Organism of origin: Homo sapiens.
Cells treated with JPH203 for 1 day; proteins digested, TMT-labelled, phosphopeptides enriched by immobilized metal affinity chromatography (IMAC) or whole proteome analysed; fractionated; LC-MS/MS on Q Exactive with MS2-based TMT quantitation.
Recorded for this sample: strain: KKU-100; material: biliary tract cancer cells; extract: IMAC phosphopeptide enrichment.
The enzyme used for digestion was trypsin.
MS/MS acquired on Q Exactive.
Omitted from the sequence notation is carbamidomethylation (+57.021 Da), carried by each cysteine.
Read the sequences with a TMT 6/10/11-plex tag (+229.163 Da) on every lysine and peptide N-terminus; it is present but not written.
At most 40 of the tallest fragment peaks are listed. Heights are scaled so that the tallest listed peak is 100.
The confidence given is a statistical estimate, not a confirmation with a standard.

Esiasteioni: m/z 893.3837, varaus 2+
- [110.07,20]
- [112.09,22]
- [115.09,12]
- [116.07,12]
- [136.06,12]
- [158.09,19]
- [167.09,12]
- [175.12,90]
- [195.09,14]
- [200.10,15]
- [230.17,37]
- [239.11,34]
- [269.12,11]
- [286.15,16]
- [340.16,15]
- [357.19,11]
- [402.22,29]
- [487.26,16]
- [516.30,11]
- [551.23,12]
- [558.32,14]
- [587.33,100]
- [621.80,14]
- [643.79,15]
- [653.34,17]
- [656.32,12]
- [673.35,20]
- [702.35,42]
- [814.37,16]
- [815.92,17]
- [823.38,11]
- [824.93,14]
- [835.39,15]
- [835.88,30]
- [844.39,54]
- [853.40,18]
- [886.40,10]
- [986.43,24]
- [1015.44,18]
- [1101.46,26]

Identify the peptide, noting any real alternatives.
{"GDRDES(ph)DDGGVAQR": "almost certain"}

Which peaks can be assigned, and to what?
112.09 is imm R-NH3 | 158.09 is y1-NH3 | 175.12 is y1 | 200.10 is int. AQ | 230.17 is intact tag | 286.15 is y2-NH3 | 357.19 is y3-NH3 | 402.22 is b2 | 551.23 is b8-H3PO4^2 | 558.32 is b3 | 587.33 is y6 | 643.79 is y12-H3PO4^2 | 656.32 is b4-NH3 | 673.35 is b4 | 702.35 is y7 | 844.39 is parent-H3PO4^2 | 886.40 is y9-H3PO4 | 986.43 is b7-H3PO4 | 1015.44 is y10-H3PO4 | 1101.46 is b8-H3PO4

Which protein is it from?
Centrosomal protein of 170 kDa protein B (CEP170B, Q9Y4F5), residues 614 to 627.

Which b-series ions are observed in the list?
b2, b3 and b4.

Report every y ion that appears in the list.
y1, y6 and y7.

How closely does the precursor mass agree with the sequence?
Against the calculated m/z of 893.3837, the error is -0.1 ppm.